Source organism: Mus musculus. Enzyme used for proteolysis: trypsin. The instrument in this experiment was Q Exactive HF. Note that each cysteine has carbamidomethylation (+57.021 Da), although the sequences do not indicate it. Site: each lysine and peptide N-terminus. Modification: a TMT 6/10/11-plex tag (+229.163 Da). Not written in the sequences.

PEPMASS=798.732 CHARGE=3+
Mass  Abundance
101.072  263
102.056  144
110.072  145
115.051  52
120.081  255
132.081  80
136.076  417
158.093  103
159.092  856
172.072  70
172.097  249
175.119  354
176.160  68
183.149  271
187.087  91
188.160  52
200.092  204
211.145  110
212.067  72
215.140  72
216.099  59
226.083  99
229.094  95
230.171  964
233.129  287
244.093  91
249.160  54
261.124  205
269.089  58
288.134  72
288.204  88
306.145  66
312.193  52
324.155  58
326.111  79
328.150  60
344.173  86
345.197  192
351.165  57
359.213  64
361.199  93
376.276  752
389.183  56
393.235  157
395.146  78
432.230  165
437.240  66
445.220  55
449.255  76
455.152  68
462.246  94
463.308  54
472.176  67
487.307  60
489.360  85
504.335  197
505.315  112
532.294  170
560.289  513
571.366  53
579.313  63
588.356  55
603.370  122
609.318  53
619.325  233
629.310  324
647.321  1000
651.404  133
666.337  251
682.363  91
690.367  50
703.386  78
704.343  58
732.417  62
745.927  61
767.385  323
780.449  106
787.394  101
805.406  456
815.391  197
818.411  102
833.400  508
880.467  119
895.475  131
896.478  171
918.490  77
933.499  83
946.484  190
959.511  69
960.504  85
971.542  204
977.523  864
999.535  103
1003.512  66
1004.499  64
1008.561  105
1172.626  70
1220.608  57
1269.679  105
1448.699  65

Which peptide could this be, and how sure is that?
- DSQSWIGGNNEPLTGFTWR	confident

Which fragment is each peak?
647.321 (b4+), 230.171 (intact tag), 977.523 (y8+), 159.092 (imm W), 560.289 (b3+), 833.400 (b5+), 805.406 (a5+), 175.119 (y1+), 629.310 (b4-H2O+), 767.385 (y6+), 183.149 (internal PL-CO), 101.072 (imm Q), 120.081 (imm F), 666.337 (y5+), 619.325 (a4+), 815.391 (b5-H2O+), 345.197 (b1+), 946.484 (b6+), 532.294 (a3+), 432.230 (b2+), 102.056 (imm E), 880.467 (y7+), 211.145 (internal PL), 158.093 (y1-NH3+), 226.083 (internal NE-H2O), 229.094 (internal NN), 462.246 (y3+), 361.199 (y2+), 244.093 (internal NE), 344.173 (y2-NH3+), 960.504 (y8-NH3+), 918.490 (a6+), 215.140 (internal LT), 288.134 (internal TW), 172.072 (internal GN), 959.511 (y8-H2O+), 306.145 (internal TGF), 1003.512 (b7+), 1448.699 (y13+), 216.099 (internal SQ), 1220.608 (y10+), 445.220 (y3-NH3+), 609.318 (y4+), 312.193 (internal PLT), 115.051 (internal GG)

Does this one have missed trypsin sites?
None.

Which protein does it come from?
Atlastin-2 (Atl2, Q6PA06), residues 122 to 140.

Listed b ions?
b1, b2, b3, b4, b5, b6 and b7.